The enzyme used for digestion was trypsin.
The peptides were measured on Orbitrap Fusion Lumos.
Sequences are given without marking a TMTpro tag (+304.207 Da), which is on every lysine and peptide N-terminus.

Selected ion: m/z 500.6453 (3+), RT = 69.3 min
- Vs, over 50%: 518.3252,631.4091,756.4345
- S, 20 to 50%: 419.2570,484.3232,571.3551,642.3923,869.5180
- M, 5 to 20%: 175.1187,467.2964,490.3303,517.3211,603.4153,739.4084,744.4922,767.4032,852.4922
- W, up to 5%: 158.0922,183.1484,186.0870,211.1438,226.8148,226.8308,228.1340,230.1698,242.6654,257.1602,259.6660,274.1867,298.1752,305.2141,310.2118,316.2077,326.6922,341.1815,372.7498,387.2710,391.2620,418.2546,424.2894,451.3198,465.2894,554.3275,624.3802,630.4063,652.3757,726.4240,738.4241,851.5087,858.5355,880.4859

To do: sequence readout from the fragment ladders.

Charge 3+ and m/z 500.6453 put the neutral mass of the precursor at 1498.914 Da.

Starting from water plus a proton (19.018), the y series reads from the C-terminus:
y1 175.1187: +156.1009 = R
y2 274.1867: +99.0680 = V
y3 387.2710: +113.0843 = L/I
y4 484.3232: +97.0522 = P
y5 571.3551: +87.0319 = S
y6 642.3923: +71.0372 = A
y7 756.4345: +114.0422 = N
y8 869.5180: +113.0835 = L/I
MH+ - last y ion: 630.40 = a gap, not read here

With a proton (1.007) as the starting point, the b ladder from the N-terminus reads:
b1 419.2570: +418.2497 = N with the terminal +304.21
b2 518.3252: +99.0682 = V
b3 631.4091: +113.0839 = L/I
b4 744.4922: +113.0831 = L/I
b5 858.5355: +114.0433 = N

The spectrum is assigned to NVLINASPIVR, calculated mass 1498.916 Da. Telling L from I takes more than these masses.

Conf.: confident, 99%
Labelled peaks:
m/z 518.3252: b2
m/z 631.4091: b3
m/z 756.4345: y7
m/z 419.2570: b1
m/z 484.3232: y4
m/z 571.3551: y5
m/z 869.5180: y8
m/z 642.3923: y6
m/z 490.3303: a2
m/z 744.4922: b4
m/z 467.2964: y4-NH3
m/z 175.1187: y1
m/z 739.4084: y7-NH3
m/z 852.4922: y8-NH3
m/z 603.4153: a3
m/z 257.1602: y2-NH3
m/z 228.1340: internal IN
m/z 242.6654: y4++
m/z 387.2710: y3
m/z 211.1438: internal PI
m/z 158.0922: y1-NH3
m/z 738.4241: y7-H2O
m/z 274.1867: y2
m/z 183.1484: internal PI-CO
m/z 554.3275: y5-NH3
m/z 310.2118: internal PIV
m/z 186.0870: internal NA
m/z 858.5355: b5
m/z 624.3802: y6-H2O
m/z 391.2620: a1
m/z 298.1752: internal SPI
m/z 305.2141: intact tag
m/z 851.5087: y8-H2O